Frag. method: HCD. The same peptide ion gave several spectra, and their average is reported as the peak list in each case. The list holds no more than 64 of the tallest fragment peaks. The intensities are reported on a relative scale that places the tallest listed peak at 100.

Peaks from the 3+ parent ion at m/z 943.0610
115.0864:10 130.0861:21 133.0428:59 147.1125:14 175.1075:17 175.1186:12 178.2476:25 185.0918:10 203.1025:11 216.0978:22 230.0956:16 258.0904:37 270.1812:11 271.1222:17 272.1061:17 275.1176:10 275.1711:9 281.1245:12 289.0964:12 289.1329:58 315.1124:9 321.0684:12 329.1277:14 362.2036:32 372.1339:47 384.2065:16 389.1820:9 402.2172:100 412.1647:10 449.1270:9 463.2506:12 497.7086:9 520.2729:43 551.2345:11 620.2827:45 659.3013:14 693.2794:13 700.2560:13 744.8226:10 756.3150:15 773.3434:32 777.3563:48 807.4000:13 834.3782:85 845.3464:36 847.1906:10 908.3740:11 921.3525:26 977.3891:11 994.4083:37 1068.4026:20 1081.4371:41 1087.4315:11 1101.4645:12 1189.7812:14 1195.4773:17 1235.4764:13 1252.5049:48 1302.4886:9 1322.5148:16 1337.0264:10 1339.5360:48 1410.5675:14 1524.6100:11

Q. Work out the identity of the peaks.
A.
| m/z | ion |
|---|---|
| 147.11 | y_1 |
| 275.17 | y_2 |
| 362.20 | y_3 |
| 463.25 | y_4 |
| 520.27 | y_5 |
| 777.36 | y_7 |
| 389.18 | y_7(2+) |
| 834.38 | y_8 |
| 994.41 | y_9 |
| 497.71 | y_9(2+) |
| 1081.44 | y_10 |
| 1195.48 | y_11 |
| 1252.50 | y_12 |
| 1339.54 | y_13 |
| 1410.57 | y_14 |
| 1524.61 | y_15 |
| 289.13 | b_2 |
| 402.22 | b_3 |
| 659.30 | b_5 |
| 773.34 | b_6 |
| 1101.46 | b_9 |
| 551.23 | b_9(2+) |
| 744.82 | b_13(2+) |
| 130.09 | y_1-17 |
| 977.39 | y_9-17 |
| 1235.48 | y_12-17 |
| 1322.51 | y_13-17 |
| 271.12 | b_2-18 |
| 272.11 | b_2-17 |
| 384.21 | b_3-18 |
| 756.32 | b_6-17 |
| 908.37 | b_17-18(2+) |
| 133.04 | a_1 |
| 175.11 | int TT-28 |
| 185.09 | int TT-18 |
| 203.10 | int TT |
| 216.10 | int TN |
| 230.10 | int PC[Carbamidomethyl]-28 |
| 258.09 | int PC[Carbamidomethyl] |
| 315.11 | int C[Carbamidomethyl]GP |
| 329.13 | int PC[Carbamidomethyl]A |
| 372.13 | int PC[Carbamidomethyl]N |
| 700.26 | int PC[Carbamidomethyl]NPC[Carbamidomethyl]A |

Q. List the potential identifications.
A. C[Carbamidomethyl]KLPC[Carbamidomethyl]NPC[Carbamidomethyl]ATTNASGNSC[Carbamidomethyl]GPC[Carbamidomethyl]GTSQK (0.99)